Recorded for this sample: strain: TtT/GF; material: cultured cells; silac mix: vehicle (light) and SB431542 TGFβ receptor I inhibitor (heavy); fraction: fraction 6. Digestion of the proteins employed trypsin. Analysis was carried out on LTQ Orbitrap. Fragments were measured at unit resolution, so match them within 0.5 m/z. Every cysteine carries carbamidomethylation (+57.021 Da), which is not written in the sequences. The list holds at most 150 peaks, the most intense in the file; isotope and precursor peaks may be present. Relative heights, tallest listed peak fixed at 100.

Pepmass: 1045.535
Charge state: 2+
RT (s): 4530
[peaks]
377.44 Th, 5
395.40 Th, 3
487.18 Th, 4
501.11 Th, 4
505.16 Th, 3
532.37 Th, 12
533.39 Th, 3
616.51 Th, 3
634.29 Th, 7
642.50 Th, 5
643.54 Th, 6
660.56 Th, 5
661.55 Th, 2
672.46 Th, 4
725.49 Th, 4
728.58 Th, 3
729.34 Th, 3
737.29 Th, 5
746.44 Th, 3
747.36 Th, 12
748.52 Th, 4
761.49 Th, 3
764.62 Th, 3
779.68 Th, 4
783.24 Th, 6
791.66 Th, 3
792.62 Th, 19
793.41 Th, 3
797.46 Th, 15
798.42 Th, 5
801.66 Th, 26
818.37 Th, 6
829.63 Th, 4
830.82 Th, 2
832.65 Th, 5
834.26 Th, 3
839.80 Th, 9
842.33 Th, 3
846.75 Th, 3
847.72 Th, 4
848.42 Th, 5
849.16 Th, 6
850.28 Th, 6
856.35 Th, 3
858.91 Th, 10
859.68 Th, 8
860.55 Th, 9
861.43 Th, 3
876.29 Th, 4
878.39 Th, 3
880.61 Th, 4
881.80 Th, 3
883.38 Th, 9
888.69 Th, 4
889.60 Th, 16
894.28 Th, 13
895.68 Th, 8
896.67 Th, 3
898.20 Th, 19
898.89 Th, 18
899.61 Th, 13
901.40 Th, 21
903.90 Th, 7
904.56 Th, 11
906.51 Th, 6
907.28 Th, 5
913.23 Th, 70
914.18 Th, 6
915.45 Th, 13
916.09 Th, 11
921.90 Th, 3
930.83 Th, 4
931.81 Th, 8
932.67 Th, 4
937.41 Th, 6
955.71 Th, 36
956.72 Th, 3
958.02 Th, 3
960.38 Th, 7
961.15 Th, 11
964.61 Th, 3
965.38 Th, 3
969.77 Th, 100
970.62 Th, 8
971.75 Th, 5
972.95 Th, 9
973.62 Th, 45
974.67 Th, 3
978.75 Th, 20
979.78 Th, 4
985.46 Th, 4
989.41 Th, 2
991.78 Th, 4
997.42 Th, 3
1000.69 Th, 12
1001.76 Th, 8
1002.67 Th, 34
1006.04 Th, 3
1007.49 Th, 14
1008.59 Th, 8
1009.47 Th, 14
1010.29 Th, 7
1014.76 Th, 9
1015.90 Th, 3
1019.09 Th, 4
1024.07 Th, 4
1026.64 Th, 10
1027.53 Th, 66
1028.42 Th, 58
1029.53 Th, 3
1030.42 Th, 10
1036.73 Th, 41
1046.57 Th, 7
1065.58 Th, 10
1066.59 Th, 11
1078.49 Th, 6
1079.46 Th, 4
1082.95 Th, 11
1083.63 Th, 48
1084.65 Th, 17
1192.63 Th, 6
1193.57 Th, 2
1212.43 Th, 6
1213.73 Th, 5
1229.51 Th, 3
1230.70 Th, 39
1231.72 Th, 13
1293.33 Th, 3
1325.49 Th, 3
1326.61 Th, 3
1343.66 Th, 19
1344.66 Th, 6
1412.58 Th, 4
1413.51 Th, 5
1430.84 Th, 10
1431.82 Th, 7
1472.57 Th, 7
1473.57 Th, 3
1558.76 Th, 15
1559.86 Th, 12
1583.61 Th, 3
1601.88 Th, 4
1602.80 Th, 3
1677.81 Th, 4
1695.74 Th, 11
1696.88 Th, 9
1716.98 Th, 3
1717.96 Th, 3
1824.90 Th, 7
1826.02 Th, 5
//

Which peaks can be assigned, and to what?
y3 at 395.40, y4 at 532.37, y5 at 660.56, y6 at 797.46, y8 at 1026.64, y9 at 1083.63, y10 at 1230.70, y11 at 1343.66, y13 at 1601.88, y13++ at 801.66, y14 at 1716.98, y14++ at 858.91, y15++ at 915.45, b6 at 747.36, b7 at 860.55, b8 at 1007.49, b10 at 1192.63, b12 at 1430.84, b13 at 1558.76, b14 at 1695.74, b15 at 1824.90, b15++ at 913.23, b16++ at 969.77, y8-NH3 at 1009.47, y9-H2O at 1065.58, y9-NH3 at 1066.59, y13-H2O++ at 792.62, b6-H2O at 729.34, b14-H2O at 1677.81, p-H2O++ at 1036.73, y4 isotope at 533.39, y5 isotope at 661.55, b6 isotope at 748.52, y6 isotope at 798.42, b7 isotope at 861.43, b8 isotope at 1008.59, y8-NH3 isotope at 1010.29, y9 isotope at 1084.65, b10 isotope at 1193.57, y10 isotope at 1231.72, y11 isotope at 1344.66, b12 isotope at 1431.82, b13 isotope at 1559.86, y13 isotope at 1602.80, b14 isotope at 1696.88, y14 isotope at 1717.96, b15 isotope at 1826.02

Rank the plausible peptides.
FIIDEELFGQTHQHELK[Label:13C(6)], very strong, 99%